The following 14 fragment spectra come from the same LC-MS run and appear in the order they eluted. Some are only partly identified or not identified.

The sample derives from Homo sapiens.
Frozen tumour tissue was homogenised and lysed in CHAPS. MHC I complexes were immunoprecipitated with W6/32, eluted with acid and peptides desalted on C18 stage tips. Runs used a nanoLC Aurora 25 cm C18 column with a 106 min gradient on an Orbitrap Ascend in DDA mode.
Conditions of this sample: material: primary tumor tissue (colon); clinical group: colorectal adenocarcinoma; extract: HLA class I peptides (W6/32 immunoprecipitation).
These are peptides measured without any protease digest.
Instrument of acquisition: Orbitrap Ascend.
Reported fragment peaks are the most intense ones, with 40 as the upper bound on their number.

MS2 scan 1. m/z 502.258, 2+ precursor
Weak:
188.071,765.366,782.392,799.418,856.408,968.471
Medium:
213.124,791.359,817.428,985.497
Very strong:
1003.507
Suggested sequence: QSRRPSSW
Estimated confidence: tentative
Fragment annotation: 1003.507 precursor; 799.418 b7; 782.392 b7-NH3

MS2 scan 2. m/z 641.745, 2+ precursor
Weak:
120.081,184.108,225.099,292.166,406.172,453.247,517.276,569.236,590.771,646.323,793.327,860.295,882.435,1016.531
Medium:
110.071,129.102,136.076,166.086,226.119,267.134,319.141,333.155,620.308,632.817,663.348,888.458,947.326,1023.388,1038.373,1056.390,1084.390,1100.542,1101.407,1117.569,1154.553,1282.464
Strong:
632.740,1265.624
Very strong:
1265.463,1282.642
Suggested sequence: QMDDSHYSHY
Estimated confidence: firm
Order taken from the database: Q1-M2, S5-H6
Fragment annotation: 632.740 precursor-H2O++; 110.071 H immonium; 1101.407 b9; 947.326 b8-NH3; 1023.388 y8; 1084.390 b9-NH3; 319.141 y2; 136.076 Y immonium; 406.172 y3; 569.236 y4; 793.327 y6; 860.295 b7-NH3
Likely also present: KYKDQPQQTF, charge 2, m/z 641.83; its peaks: 166.086 y1; 267.134 y2; 292.166 b2; 620.308 y5; 663.348 b5; 888.458 b7; 1117.569 b9; 1154.553 y9

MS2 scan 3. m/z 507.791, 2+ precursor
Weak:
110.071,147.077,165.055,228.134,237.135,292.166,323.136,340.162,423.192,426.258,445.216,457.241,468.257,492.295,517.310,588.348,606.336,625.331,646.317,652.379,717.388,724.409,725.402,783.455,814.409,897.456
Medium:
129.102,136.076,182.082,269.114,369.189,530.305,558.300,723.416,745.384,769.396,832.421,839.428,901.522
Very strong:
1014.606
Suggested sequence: YKAAIVHNV
Estimated confidence: good
Order taken from the database: A4-I5, N8-V9
Fragment annotation: 723.416 y7; 136.076 Y immonium; 369.189 y3; 652.379 y6; 110.071 H immonium; 292.166 b2; 426.258 y8++; 468.257 y4; 783.455 b7
Likely also present: SSDVRTVSY, charge 2, m/z 507.25; its peaks: 182.082 y1; 269.114 y2; 625.331 y5; 646.317 b6; 745.384 b7; 832.421 b8; 839.428 y7

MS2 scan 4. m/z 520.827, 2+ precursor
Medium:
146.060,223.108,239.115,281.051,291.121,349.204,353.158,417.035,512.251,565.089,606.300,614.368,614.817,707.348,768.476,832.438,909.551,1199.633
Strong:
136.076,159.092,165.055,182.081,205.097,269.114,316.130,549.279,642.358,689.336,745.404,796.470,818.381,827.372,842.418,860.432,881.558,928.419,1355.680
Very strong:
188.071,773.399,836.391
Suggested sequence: LARVGDALLL
Estimated confidence: tentative
Lower-ranked matches: TRPEKALIL - speculative
More than one sequence is compatible with the scan.
Fragment annotation, assuming the first: 881.558 a9; 796.470 b8; 768.476 a8; 909.551 b9
Likely also present: HTNPVGTEW, charge 2, m/z 520.74; its peaks: 205.097 y1; 239.115 b2; 353.158 b3; 549.279 b5; 606.300 b6; 707.348 b7; 836.391 b8

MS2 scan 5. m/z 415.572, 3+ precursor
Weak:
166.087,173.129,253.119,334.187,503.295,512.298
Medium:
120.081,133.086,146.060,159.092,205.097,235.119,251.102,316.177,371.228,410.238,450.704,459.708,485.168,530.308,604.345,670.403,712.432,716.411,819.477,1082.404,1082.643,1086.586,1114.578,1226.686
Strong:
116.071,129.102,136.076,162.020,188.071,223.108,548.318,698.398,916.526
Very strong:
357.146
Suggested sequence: QSLPSKTKVAW
Estimated confidence: good
Order taken from the database: Q1-L3, S5-K6, K8-A10
Fragment annotation: 916.526 y8; 159.092 W immonium; 205.097 y1; 410.238 y7++; 819.477 y7; 604.345 y5; 503.295 y4; 512.298 b10-NH3++

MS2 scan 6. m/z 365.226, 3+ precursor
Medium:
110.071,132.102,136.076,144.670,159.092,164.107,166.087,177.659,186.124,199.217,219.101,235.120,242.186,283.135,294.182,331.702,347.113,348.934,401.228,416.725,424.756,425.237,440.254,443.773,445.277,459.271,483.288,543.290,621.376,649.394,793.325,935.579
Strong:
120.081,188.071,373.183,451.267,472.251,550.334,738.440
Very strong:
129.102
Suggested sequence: KTSKIELKF
Estimated confidence: firm
Order taken from the database: T2-S3, I5-L7
Fragment annotation: 120.081 F immonium; 159.092 b3++; 294.182 y2; 483.288 y8++; 166.087 y1; 445.277 b4; 649.394 y5

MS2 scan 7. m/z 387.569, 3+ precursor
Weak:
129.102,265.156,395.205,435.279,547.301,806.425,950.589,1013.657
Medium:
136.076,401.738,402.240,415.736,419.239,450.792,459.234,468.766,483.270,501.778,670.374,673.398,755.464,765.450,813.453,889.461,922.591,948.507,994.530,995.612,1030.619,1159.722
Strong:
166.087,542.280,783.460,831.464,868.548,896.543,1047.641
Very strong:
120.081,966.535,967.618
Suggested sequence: RRNDKIIVF
Estimated confidence: firm
Order taken from the database: R1-D4
Fragment annotation: 120.081 F immonium; 967.618 a8; 868.548 a7; 896.543 b7; 166.087 y1; 542.280 b4; 831.464 y7-NH3; 783.460 b6; 755.464 a6; 995.612 b8; 670.374 b5; 765.450 b6-H2O; 265.156 y2

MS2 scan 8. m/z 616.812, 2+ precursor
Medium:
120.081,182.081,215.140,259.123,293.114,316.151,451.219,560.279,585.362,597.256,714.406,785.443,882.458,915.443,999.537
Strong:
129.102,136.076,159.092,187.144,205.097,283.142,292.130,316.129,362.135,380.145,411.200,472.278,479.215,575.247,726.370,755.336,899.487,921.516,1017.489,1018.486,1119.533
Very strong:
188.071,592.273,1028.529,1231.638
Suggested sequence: ITKEIEANEW
Estimated confidence: firm
Order taken from the database: K3-E4
Fragment annotation: 1028.529 b9; 205.097 y1; 316.129 y2-H2O; 1018.486 y8; 159.092 W immonium; 1119.533 y9; 899.487 b8; 472.278 b4; 187.144 a2; 585.362 b5; 785.443 b7; 215.140 b2; 714.406 b6; 882.458 b8-NH3
Likely also present: YSEVYPGQQY, charge 2, m/z 617.28; its peaks: 182.081 y1; 380.145 b3; 479.215 b4; 592.273 y5; 755.336 y6

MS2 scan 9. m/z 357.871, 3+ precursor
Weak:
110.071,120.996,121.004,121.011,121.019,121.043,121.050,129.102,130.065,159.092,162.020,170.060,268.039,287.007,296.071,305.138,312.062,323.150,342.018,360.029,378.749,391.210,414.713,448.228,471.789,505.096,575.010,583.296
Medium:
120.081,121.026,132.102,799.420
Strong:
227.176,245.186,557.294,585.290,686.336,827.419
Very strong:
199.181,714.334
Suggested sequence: ARYGHELLI
Estimated confidence: firm
Order taken from the database: A1-Y3
Fragment annotation: 714.334 b6; 585.290 b5; 227.176 y2-H2O; 827.419 b7; 245.186 y2; 557.294 a5; 686.336 a6; 799.420 a7; 132.102 y1; 110.071 H immonium; 391.210 b3; 448.228 b4

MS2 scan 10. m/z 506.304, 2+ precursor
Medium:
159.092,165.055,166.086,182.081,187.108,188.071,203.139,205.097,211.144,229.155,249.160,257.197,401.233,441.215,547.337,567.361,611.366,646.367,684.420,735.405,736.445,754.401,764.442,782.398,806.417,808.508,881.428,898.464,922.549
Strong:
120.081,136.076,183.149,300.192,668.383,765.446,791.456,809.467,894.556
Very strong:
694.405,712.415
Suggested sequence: FPRPLTPLA
Estimated confidence: firm
Order taken from the database: F1-R3, P4-L5
Fragment annotation: 712.415 b6; 694.405 b6-H2O; 791.456 b7-H2O; 809.467 b7; 300.192 y3; 183.149 int. PL-CO; 120.081 F immonium; 894.556 a8; 211.144 int. PL; 684.420 a6; 922.549 b8; 203.139 y2; 401.233 b3; 611.366 b5

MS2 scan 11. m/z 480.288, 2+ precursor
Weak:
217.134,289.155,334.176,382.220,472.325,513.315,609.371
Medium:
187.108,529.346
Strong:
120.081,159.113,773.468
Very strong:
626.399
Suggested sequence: SVFPGARLL
Estimated confidence: firm
Order taken from the database: S1-V2, A6-L9
Fragment annotation: 626.399 y6; 773.468 y7; 159.113 a2; 120.081 F immonium; 529.346 y5; 187.108 b2; 334.176 b3; 609.371 y6-NH3; 472.325 y4; 382.220 int. PGAR

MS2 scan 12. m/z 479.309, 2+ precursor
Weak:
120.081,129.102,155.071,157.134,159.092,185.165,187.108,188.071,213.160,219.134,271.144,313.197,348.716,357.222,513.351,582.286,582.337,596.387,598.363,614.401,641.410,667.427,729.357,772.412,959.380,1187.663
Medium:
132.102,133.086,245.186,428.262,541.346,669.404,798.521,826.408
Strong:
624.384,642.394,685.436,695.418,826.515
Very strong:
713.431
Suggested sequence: RTVALTALL
Estimated confidence: firm
Order taken from the database: R1-V3
Fragment annotation: 713.431 b7; 624.384 b6-H2O; 826.515 b8; 685.436 a7; 642.394 b6; 695.418 b7-H2O; 798.521 a8; 245.186 y2; 541.346 b5; 428.262 b4; 132.102 y1; 614.401 a6; 513.351 a5; 357.222 b3

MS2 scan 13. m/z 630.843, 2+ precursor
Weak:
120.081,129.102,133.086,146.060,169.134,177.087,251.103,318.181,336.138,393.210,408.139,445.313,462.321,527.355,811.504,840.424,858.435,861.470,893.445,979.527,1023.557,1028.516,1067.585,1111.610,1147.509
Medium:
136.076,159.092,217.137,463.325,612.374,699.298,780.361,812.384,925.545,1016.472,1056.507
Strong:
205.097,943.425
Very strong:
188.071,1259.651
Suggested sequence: KSVLVGNINMW
Estimated confidence: good
Order taken from the database: K1-V5, G6-I8
Fragment annotation: 205.097 y1; 159.092 W immonium; 925.545 b9; 336.138 y2; 811.504 b8; 1028.516 y9-NH3; 527.355 b5
Likely also present: IMKDYEYLW, charge 2, m/z 630.80; its peaks: 318.181 y2; 780.361 b6; 943.425 b7; 1016.472 y7; 1056.507 b8; 1147.509 y8

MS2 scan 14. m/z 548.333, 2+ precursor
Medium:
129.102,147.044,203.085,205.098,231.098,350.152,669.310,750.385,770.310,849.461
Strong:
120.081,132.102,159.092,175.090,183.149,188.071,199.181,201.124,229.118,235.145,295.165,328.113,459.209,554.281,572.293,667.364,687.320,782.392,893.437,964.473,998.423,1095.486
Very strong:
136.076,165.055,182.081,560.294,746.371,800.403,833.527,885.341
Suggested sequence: VYFTRIIAI
Estimated confidence: good
Order taken from the database: V1-Y2, F3-R5, I6-A8
Fragment annotation: 136.076 Y immonium; 833.527 y7; 120.081 F immonium; 235.145 a2; 132.102 y1; 667.364 b5
Likely also present: MAFWGWRAA, charge 2, m/z 548.26; its peaks: 203.085 b2; 350.152 b3; 560.294 y5; 746.371 y6; 893.437 y7; 964.473 y8